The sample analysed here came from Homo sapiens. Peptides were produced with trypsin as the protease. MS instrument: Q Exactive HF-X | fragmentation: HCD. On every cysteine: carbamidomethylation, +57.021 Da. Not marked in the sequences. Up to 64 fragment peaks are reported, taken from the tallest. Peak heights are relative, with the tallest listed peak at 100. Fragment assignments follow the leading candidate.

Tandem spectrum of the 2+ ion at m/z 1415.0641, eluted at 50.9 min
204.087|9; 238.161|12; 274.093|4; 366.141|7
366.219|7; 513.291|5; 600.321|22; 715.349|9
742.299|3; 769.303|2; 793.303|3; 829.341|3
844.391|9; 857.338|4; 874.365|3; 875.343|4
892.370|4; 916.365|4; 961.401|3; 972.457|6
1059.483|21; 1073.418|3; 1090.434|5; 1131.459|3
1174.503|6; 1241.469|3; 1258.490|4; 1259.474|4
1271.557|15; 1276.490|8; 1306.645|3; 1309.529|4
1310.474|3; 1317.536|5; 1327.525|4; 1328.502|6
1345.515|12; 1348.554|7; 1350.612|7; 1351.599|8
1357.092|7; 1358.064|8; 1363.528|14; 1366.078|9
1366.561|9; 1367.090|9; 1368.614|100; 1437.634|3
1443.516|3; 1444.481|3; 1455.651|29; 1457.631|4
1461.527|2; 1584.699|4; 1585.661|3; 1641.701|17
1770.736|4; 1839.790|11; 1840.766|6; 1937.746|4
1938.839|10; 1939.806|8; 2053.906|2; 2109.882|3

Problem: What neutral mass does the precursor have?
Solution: 2828.114 Da; that is (m/z − 1.00728) times 2.

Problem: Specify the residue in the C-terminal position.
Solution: The residue is arginine (R).

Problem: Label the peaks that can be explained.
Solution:
238.161 → y2
366.219 → y3
513.291 → y4
600.321 → y5
715.349 → y6
844.391 → y7
972.457 → y8
1059.483 → y9
1174.503 → y10
1271.557 → y11
1368.614 → y12
1455.651 → y13
1584.699 → y14
1641.701 → y15
1770.736 → y16
1937.746 → y17
793.303 → b9
892.370 → b10
1461.527 → b15
1350.612 → y12-H2O
1351.599 → y12-NH3
1437.634 → y13-H2O
1839.790 → y17-H3PO4
1938.839 → y18-H3PO4
2109.882 → y20-H3PO4
1327.525 → y25-NH3²⁺
874.365 → b10-H2O
875.343 → b10-NH3
961.401 → b11-H3PO4
1090.434 → b12-H3PO4
1276.490 → b14-H3PO4
1363.528 → b15-H3PO4
1443.516 → b15-H2O
1444.481 → b15-NH3
1366.078 → parent-H3PO4²⁺

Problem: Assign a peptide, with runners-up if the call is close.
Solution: GTSDSSSGNVS[Phospho]EGESPPDSQEDSFQGR[Label:13C(6)] 0.99

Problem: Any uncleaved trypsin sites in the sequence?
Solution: Missed cleavages: none.

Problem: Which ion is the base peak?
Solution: That peak, m/z 1368.614, is y12: the last 12 residues (PPDSQEDSFQGR), charge 1+.

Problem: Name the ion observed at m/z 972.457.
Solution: Ion: y8. m/z: 972.457. Corresponds to the last 8 residues (QEDSFQGR), charge 1+.